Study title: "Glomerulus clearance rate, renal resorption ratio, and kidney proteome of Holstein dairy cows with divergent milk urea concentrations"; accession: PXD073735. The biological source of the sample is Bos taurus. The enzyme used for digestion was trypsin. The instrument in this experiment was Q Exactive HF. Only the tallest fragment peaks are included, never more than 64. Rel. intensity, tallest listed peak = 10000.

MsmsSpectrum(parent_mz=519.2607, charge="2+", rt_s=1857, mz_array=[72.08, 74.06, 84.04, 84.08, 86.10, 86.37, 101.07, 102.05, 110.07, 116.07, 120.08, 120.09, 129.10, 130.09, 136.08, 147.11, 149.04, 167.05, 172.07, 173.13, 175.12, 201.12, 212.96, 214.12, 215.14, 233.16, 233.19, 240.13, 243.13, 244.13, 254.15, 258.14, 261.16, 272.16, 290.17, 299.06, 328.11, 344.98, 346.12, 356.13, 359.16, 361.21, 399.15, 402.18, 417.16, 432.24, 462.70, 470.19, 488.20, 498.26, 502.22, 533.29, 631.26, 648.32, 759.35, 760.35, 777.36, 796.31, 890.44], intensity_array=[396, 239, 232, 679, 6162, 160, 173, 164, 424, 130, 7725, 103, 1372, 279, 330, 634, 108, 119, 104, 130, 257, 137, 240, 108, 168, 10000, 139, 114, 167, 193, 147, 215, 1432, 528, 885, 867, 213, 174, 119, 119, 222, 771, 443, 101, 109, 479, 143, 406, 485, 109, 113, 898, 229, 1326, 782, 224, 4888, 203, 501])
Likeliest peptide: FIEDTAAE(+14.02)K
Estimated confidence: good, 90%
Monoisotopic mass: 1036.5077 Da; Precursor error: -0.8 ppm; Share of listed intensity explained: 86%; Cleavages seen: 8 of 8; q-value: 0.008; Protein's organism: Bos taurus; Observed mass: 1036.507 Da; Stretches of unproven order: none
What each peak is:
- y(1), 147.11
- y(2), 290.17
- y(3), 361.21
- y(4), 432.24
- y(5), 533.29
- y(6), 648.32
- y(7), 777.36
- y(8), 890.44
- b(2), 261.16
- y(1)-H2O, 129.10
- y(1)-NH3, 130.09
- y(2)-H2O, 272.16
- y(5)-H2O++, 258.14
- y(7)-H2O, 759.35
- a(2), 233.16
- int(IE-CO), 215.14
- int(IE), 243.13
- int(TAA), 244.13
- int(EDT-H2O), 328.11
- int(EDT), 346.12
- int(DTAA), 359.16
- int(EDTA), 417.16
- imm T, 74.06
- imm E-H2O, 84.04
- imm K-NH3, 84.08
- imm L/I, 86.10
- imm E, 102.05
- imm F, 120.08